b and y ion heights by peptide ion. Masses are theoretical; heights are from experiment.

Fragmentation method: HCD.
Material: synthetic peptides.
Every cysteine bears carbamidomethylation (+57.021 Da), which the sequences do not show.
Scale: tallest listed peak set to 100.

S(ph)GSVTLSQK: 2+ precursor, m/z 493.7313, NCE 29
147.11 14 y1
225.03 5 b2
275.17 7 y2
312.06 11 b3
362.20 31 y3
475.29 22 y4
576.34 100 y5
675.40 44 y6
762.44 5 y7
819.46 2 y8

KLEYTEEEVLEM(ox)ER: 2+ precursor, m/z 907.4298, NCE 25
175.12 50 y1
242.19 75 b2
304.16 25 y2
371.23 100 b3
451.20 62 y3
534.29 88 b4
580.24 75 y4
635.34 62 b5
693.32 100 y5
764.38 75 b6
792.39 75 y6
843.38 38 y13++
893.43 50 b7
921.43 88 y7
1022.47 38 b8
1050.48 88 y8
1121.54 50 b9
1179.52 62 y9
1234.62 25 b10
1280.57 88 y10
1363.66 12 b11
1443.63 50 y11

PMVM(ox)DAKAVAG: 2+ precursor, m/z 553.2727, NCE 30
147.08 40 y2
229.10 100 b2
246.14 12 y3
328.17 33 b3
389.69 8 y8++
395.19 6 b7++
430.70 88 b8++
439.23 12 y9++
445.28 8 y5
475.20 17 b4
480.24 54 b9++
504.75 4 y10++
515.76 17 b10++
516.31 15 y6
590.23 23 b5
631.34 17 y7
661.27 33 b6
778.38 42 y8
789.36 21 b7
860.40 44 b8
877.44 46 y9
959.47 17 b9
1008.49 15 y10

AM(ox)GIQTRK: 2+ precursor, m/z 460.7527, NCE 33
147.11 12 y1
219.08 9 b2
276.10 9 b3
303.21 3 y2
351.72 9 y6++
404.26 10 y3
425.23 18 y7++
532.32 37 y4
645.40 10 y5
702.43 100 y6

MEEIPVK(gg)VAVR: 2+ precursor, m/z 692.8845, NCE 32
175.12 3 y1
261.09 25 b2
274.19 2 y2
345.22 2 y3
390.13 41 b3
441.78 19 y7++
444.29 3 y4
498.32 2 y8++
503.22 3 b4
686.43 5 y5
785.50 4 y6
882.55 100 y7
995.64 6 y8
1124.68 7 y9
1253.72 2 y10

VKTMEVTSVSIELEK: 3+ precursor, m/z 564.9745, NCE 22
147.11 7 y1
228.17 2 b2
276.16 1 y2
344.69 2 b6++
359.70 8 y6++
389.24 2 y3
395.21 11 b7++
409.24 10 y7++
438.73 6 b8++
452.75 2 y8++
488.26 6 b9++
503.28 12 y9++
518.28 13 y4
531.78 3 b10++
589.30 11 b5
631.37 24 y5
688.37 20 b6
709.38 3 b13++
718.40 100 y6
789.42 11 b7
817.47 22 y7
876.45 21 b8
904.50 31 y8
975.52 6 b9
1005.55 10 y9
1062.55 2 b10

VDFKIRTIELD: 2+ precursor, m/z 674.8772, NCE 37
134.04 33 y1
215.10 60 b2
247.13 46 y2
362.17 6 b3
376.17 3 y3
490.27 4 b4
494.30 12 y8++
551.82 17 b9++
567.83 9 y9++
603.35 7 b5
608.36 3 b10++
625.34 8 y10++
746.40 42 y6
859.49 100 y7
860.50 47 b7
973.58 15 b8
987.58 50 y8
1102.63 49 b9
1134.65 36 y9
1215.71 1 b10
1249.68 18 y10

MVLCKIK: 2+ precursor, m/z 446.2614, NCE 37
147.11 23 y1
231.12 46 b2
260.20 21 y2
331.21 7 y5++
344.20 4 b3
380.74 3 y6++
388.29 36 y3
504.23 1 b4
548.32 70 y4
661.41 100 y5
745.41 1 b6
760.47 31 y6

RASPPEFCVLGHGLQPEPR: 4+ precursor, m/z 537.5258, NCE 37
158.09 2 b3++
175.12 18 y1
206.62 5 b4++
228.15 4 b2
249.64 8 y4++
255.15 21 b5++
272.17 81 y2
315.18 65 b3
319.67 2 b6++
370.21 2 y6++
401.21 3 y3
412.23 11 b4
467.25 18 y8++
473.22 2 b8++
495.76 11 y9++
498.27 57 y4
509.28 3 b5
552.30 13 y10++
601.84 10 y11++
626.33 13 y5
638.33 100 b6
676.33 3 b12++
681.85 12 y12++
704.84 8 b13++
739.41 11 y6
755.39 5 y13++
761.39 2 b14++
785.39 23 b7
796.43 53 y7
933.49 10 y8
945.42 8 b8
990.51 25 y9
1044.49 3 b9
1103.60 14 y10
1157.58 2 b10
1202.66 3 y11
1214.60 3 b11

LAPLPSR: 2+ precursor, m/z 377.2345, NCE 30
175.12 7 y1
185.13 9 b2
262.15 1 y2
285.17 21 y5++
359.20 100 y3
472.29 14 y4
569.34 56 y5
640.38 4 y6

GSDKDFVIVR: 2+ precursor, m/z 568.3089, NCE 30
145.06 5 b2
175.12 20 y1
260.09 4 b3
274.19 8 y2
387.27 19 y3
388.18 4 b4
438.77 33 y7++
486.34 23 y4
496.28 18 y8++
503.21 18 b5
539.80 10 y9++
633.41 53 y5
650.28 6 b6
748.44 100 y6
862.43 7 b8
876.53 13 y7
961.50 3 b9
991.56 8 y8

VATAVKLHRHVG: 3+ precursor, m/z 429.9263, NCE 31
171.11 27 b2
272.16 5 b3
303.17 4 y5++
312.17 8 y3
343.20 4 b4
359.71 2 y6++
423.76 24 y7++
468.27 12 y4
473.29 27 y8++
508.81 32 y9++
557.34 9 b10++
559.33 100 y10++
594.85 87 y11++
605.33 32 y5
718.41 30 y6
846.51 20 y7
945.57 5 y8

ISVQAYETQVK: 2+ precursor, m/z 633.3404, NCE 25
147.11 8 y1
201.12 25 b2
246.18 5 y2
300.19 4 b3
374.24 5 y3
428.25 12 b4
483.75 17 y8++
499.29 9 b5
533.28 36 y9++
576.80 4 y10++
604.33 21 y5
662.35 2 b6
767.39 62 y6
791.39 2 b7
838.43 100 y7
966.49 66 y8
1065.56 26 y9
1119.57 2 b10
1152.59 28 y10